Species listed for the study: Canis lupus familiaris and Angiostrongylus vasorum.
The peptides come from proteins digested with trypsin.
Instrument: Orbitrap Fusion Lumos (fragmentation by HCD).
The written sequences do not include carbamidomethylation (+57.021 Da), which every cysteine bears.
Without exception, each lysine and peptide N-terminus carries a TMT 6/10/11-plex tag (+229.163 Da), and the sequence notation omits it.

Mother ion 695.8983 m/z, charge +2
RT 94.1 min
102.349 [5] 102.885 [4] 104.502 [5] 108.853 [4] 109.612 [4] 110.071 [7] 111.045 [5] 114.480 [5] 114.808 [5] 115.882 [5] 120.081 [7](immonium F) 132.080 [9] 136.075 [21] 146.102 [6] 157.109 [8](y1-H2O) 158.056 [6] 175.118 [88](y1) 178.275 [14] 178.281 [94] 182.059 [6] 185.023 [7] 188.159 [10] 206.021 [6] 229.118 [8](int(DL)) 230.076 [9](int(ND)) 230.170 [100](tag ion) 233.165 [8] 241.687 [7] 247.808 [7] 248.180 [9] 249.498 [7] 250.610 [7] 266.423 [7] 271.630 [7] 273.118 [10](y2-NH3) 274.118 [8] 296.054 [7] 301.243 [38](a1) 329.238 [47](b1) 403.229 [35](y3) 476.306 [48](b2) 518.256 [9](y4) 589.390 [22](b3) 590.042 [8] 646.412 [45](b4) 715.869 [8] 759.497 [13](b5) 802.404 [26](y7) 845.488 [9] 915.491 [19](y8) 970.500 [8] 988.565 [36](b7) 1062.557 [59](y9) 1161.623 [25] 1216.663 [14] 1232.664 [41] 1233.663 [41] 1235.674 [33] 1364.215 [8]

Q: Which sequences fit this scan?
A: {"VFIGINDLDR": "confident, 99%"}